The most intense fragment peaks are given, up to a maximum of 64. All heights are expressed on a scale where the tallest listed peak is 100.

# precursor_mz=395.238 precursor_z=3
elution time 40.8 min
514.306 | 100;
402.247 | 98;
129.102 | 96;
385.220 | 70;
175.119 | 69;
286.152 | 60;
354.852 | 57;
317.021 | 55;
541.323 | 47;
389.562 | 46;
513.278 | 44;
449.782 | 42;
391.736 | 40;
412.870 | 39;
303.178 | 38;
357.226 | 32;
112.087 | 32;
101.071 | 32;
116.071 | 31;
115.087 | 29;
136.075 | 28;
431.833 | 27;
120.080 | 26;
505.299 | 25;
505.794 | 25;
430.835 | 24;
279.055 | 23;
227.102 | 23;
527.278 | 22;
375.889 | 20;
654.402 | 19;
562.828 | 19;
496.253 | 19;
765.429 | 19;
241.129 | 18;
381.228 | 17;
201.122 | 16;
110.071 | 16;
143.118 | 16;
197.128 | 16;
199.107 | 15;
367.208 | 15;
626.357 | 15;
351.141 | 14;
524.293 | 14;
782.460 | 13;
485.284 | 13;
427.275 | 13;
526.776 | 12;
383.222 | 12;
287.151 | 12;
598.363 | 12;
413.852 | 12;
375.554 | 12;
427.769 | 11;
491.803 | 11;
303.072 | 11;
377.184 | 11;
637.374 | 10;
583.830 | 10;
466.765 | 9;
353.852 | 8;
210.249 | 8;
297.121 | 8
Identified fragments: 175.119 = y1 +R, 303.178 = y2 +Q, 402.247 = y3 +V, 449.782 = y7^2+, 514.306 = y8^2+ +E, 286.152 = b2 +RE, 385.220 = b3 +V, 513.278 = b4 +Q, 626.357 = b5 +L, 782.460 = b6 +R, 391.736 = b6^2+, 505.299 = b8^2+ +VQ, 541.323 = y4-NH3, 654.402 = y5-NH3, 505.794 = y8-NH3^2+, 367.208 = b3-H2O, 496.253 = b4-NH3, 765.429 = b6-NH3, 383.222 = b6-NH3^2+, 357.226 = a3, 485.284 = a4, 389.562 = parent-NH3^3+, 101.071 = Q immonium, 112.087 = R-NH3 immonium
Peptide call: REVQLRVQR
Estimated confidence: very high
Other possibilities: none close
Modified residues: none; Monoisotopic mass: 1182.6945 Da; Matched intensity: 53%; Protein match: Cathepsin G (CTSG, P08311); Residues: 160-168; Organism: Homo sapiens

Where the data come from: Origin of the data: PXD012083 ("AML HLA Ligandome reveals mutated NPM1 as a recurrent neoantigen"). Organism: Homo sapiens. Conditions of this sample: material: peripheral blood mononuclear cells; clinical group: acute myeloid leukemia; extract: HLA-bound peptides (immunoprecipitation). Which protease was used? None; the peptides were measured undigested. Which fragmentation method? HCD.